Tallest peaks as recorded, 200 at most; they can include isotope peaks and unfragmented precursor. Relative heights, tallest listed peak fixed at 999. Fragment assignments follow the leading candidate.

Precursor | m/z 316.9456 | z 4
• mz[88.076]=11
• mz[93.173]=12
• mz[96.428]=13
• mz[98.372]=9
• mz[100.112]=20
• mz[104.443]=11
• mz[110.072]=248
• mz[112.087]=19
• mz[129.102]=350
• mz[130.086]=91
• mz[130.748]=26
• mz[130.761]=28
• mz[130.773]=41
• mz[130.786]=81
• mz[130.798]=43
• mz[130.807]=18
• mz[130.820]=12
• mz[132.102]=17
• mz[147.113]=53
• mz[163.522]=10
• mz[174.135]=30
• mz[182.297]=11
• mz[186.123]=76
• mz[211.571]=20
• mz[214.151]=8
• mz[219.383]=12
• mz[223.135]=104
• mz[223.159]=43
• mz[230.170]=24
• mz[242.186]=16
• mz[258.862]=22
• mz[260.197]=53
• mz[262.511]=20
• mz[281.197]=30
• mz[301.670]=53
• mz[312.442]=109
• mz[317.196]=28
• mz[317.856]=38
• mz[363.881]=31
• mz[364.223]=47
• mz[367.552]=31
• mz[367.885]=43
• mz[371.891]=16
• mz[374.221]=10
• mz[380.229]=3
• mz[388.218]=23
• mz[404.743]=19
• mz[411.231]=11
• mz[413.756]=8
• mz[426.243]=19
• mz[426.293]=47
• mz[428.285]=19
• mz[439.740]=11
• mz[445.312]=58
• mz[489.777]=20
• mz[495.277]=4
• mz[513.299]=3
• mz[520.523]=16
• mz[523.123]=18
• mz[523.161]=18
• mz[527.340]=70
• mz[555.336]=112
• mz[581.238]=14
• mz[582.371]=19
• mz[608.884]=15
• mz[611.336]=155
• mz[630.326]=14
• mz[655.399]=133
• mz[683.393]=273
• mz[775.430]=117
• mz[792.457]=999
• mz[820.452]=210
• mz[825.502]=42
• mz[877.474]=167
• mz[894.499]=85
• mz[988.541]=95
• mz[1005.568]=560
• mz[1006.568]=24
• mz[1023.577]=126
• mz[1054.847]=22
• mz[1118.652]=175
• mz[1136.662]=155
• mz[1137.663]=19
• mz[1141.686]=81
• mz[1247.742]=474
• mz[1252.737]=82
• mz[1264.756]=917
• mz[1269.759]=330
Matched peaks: 147.113 y(1) +K, 260.197 y(2) +L, 445.312 y(4) +GK, 223.159 y(4)++, 582.371 y(5) +H, 426.293 b(3) +RIR, 555.336 b(4) +E, 683.393 b(5) +Q, 820.452 b(6) +H, 877.474 b(7) +G, 1005.568 b(8) +K, 1118.652 b(9) +L, 129.102 y(1)-H2O, 130.086 y(1)-NH3, 242.186 y(2)-H2O, 428.285 y(4)-NH3, 411.231 y(7)-H2O++, 489.777 y(8)-NH3++, 988.541 b(8)-NH3, 527.340 a(4), 655.399 a(5), 792.457 a(6), 312.442 prec-H2O++++, 1264.756 prec, 110.072 imm H, 112.087 imm R-NH3, 1006.568 b(8) isotope
Candidate peptides: {"RIREQHGKLK": "confident"}
Mods: none
Calculated monoisotopic mass: 1263.7524 Da
Error: +0.7 ppm
Share of listed intensity explained: 63%
Bond coverage: 7 of 9
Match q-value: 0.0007
From protein: Trichoplein keratin filament-binding protein (TCHP, Q9BT92)
Neutral mass: 1263.753 Da
Order not shown by the fragments: R1-R3

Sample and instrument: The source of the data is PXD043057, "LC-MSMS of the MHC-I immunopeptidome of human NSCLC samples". The sample was sourced from Homo sapiens. Experimental condition: material: lung tumor tissue; clinical group: non-small cell lung carcinoma; extract: MHC class I immunoprecipitation (W6/32), eluted peptides. Undigested sample; no protease applied. Which instrument? orbitrap.